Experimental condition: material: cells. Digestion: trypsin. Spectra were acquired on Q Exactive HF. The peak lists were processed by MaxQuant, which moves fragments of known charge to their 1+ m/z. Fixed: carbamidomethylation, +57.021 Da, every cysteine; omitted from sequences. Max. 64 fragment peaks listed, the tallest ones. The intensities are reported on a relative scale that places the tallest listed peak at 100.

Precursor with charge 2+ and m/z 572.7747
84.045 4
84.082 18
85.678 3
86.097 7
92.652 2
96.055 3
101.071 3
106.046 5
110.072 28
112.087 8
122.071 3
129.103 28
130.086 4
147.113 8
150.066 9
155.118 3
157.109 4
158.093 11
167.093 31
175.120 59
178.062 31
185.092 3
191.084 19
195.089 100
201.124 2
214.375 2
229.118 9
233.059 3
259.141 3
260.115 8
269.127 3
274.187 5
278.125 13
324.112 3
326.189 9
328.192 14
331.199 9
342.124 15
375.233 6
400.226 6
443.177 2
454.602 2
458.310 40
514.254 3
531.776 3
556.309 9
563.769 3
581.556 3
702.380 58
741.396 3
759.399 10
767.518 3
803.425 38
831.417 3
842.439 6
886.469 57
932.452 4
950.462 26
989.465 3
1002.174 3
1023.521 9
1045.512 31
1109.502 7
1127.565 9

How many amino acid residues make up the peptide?
10 residues in total.

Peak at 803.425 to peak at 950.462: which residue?
They sit 147.037 apart, and that matches methionine (M) with oxidation (residue mass 147.035).

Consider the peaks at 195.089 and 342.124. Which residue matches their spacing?
Peak-to-peak difference 147.035; matches methionine (M) with oxidation, residue mass 147.035.

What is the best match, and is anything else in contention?
GHM(ox)TPTEVTR
Confidence: 99%

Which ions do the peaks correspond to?
84.045 is Imm-E-H2O, 110.072 is Imm-H, 112.087 is Imm-R-NH3, 157.109 is y1-H2O+, 158.093 is y1-NH3+, 167.093 is a2+, 175.120 is y1+, 195.089 is b2+, 201.124 is VT internal, 229.118 is EV internal, 259.141 is y2-NH3+, 278.125 is b3-CH4SO+, 324.112 is b3-H2O+, 342.124 is b3+, 375.233 is y3+, 443.177 is b4+, 563.769 is prec-H2O++, 702.380 is y6+, 803.425 is y7+, 886.469 is y8-CH4SO+, 932.452 is y8-H2O+, 950.462 is y8+, 1023.521 is y9-CH4SO+

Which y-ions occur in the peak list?
y1, y3, y6, y7 and y8.

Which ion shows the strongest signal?
For m/z 195.089, the assignment is b2+: the first 2 residues (GH), charge 1+.